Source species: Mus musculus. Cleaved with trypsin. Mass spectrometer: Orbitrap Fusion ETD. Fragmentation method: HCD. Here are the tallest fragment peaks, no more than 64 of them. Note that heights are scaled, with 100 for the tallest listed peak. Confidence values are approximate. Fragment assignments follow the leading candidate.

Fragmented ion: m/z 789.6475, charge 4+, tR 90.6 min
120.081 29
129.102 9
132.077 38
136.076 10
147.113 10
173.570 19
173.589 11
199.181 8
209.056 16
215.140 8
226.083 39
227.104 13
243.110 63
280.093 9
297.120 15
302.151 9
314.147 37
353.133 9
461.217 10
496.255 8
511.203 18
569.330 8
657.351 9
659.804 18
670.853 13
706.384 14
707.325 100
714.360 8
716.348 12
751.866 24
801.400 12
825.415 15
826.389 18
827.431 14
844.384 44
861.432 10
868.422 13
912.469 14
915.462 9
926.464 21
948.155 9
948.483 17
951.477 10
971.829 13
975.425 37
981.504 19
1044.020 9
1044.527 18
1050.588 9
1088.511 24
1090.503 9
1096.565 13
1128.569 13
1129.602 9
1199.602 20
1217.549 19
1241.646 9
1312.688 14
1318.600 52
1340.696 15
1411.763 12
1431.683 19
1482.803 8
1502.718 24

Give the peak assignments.
120.08 → imm. F
129.10 → y1-H2O
147.11 → y1
215.14 → int LT
226.08 → b2-NH3
243.11 → b2
297.12 → b3-NH3
314.15 → b3
353.13 → y3
461.22 → b4
511.20 → y5
659.80 → y12^2
707.33 → y7
714.36 → b7-H2O
716.35 → y13^2
751.87 → y14^2
801.40 → y15^2
827.43 → b16^2
844.38 → y8
861.43 → y25^3
915.46 → y17^2
948.16 → y27^3
948.48 → y27^3 M+1
971.83 → y28^3
975.43 → y9
1044.02 → y20^2
1044.53 → y20^2 M+1
1088.51 → y10
1217.55 → y11
1318.60 → y12
1431.68 → y13
1502.72 → y14

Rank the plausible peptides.
#1 NQAFLTGSHISVADLVAITELMHPVSAGC[Methylthio]K (confidence 99%)

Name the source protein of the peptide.
Glutathione S-transferase theta-3 (Gstt3, Q99L20), residues 154 to 183.